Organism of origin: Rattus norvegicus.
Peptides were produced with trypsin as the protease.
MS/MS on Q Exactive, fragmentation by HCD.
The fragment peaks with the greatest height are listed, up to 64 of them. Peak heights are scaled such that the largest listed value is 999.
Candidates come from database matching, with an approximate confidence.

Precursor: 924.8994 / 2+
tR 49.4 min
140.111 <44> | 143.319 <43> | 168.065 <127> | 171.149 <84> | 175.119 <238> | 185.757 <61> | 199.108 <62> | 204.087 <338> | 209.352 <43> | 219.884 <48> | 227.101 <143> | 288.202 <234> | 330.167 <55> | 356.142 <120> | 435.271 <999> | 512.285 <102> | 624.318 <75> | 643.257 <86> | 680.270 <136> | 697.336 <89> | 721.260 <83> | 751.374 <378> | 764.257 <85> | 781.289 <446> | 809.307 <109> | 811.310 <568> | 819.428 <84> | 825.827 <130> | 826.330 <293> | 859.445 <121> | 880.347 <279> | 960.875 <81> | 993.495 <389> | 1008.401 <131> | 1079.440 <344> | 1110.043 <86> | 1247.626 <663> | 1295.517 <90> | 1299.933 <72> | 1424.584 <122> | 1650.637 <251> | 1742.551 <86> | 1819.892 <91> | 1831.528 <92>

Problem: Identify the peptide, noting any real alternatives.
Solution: VVPEESEAQAEGCSEER
Confidence: 99%
Other possibilities: none close

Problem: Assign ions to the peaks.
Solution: y10 = 1079.44 | y8 = 880.35 | y15 = 1650.64 | y1 = 175.12 | y6 = 680.27 | y9 = 1008.40 | y15²⁺ = 825.83 | y13 = 1424.58 | int(PEE) = 356.14 | y7 = 809.31 | y12 = 1295.52 | int(PEESEA) = 643.26 | a2 = 171.15

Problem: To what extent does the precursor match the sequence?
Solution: theoretical_mz=924.8994; error=0.0 ppm.

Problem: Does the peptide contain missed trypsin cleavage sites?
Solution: The peptide contains none.

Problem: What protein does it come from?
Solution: H/ACA ribonucleoprotein complex subunit 2 (Nhp2, A6HE60), residues 6 to 22.